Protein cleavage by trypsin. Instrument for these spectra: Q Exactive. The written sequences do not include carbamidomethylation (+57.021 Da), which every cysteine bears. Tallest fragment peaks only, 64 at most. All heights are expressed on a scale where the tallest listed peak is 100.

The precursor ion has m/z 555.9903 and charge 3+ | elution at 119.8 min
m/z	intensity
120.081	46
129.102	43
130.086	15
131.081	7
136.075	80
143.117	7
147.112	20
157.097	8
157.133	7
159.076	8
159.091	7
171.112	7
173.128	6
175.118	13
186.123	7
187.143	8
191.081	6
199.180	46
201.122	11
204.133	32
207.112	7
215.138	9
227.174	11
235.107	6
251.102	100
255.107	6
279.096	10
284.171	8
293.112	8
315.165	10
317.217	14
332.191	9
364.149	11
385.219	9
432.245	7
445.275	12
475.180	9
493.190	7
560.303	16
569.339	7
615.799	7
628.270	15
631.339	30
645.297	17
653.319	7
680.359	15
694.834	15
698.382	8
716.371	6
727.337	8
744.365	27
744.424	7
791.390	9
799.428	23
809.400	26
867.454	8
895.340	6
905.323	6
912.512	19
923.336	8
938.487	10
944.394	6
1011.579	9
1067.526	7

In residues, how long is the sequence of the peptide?
The peptide has 16 residues.

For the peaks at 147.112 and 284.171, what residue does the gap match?
The spacing of 137.059 matches histidine (H), whose residue mass is 137.059.

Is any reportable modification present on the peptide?
No reportable modification.

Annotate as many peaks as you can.
147.112,y1+
284.171,y2+
385.219,y3+
569.339,y5+
698.382,y6+
799.428,y7+
912.512,y8+
1011.579,y9+
227.174,b2+
129.102,y1-H2O+
130.086,y1-NH3+
199.180,a2+

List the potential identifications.
* LLGVNGTVLTEALTHK - 99%
Apparently also in the isolation window: KWDTNVIETFDIGK [z=3] - y2+ 204.133, y3+ 317.217, y4+ 432.245, b5+ 645.297, y6+ 680.359, b6+ 744.365, y7+ 809.400